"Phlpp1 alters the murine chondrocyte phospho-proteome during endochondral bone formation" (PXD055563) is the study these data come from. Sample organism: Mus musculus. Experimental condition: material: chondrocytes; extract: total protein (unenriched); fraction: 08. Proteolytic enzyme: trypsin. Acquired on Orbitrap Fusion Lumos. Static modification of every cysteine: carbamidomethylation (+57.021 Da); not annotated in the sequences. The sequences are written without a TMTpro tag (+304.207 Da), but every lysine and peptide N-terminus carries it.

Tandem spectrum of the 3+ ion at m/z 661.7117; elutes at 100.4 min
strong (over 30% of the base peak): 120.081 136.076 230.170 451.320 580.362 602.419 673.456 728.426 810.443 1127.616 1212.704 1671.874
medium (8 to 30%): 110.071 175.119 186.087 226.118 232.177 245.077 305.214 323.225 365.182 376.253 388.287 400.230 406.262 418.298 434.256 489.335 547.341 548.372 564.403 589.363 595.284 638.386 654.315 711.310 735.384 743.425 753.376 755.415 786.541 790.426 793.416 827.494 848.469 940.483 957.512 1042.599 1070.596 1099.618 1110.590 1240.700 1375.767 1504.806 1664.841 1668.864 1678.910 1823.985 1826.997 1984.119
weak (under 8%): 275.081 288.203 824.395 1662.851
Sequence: RFSDFLGLYEK [high, 99%]
Modified residues: only the fixed ones
Chemical formula: C81[13C]14H145N17[15N]4O24
Monoisotopic mass: 1982.1122 Da
Precursor mass error: +0.5 ppm
Intensity explained: 48%
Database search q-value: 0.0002
Source protein: Sorting nexin-1 (Snx1, Q9WV80)
Organism: Mus musculus
Neutral mass: 1982.113 Da
Residues whose order the peaks leave open: R1-D4
Assigned peaks: y1 = 451.320; y2 = 580.362; y3 = 743.425; b4 = 810.443; b5 = 957.512; b6 = 1070.596; b7 = 1127.616; b8 = 1240.700; y10-H2O = 1504.806; b4-NH3 = 793.416; b5-NH3 = 940.483; b7-NH3 = 1110.590; a6 = 1042.599; a7 = 1099.618; a8 = 1212.704; imm(F) = 120.081; imm(Y) = 136.076; whole tag = 305.214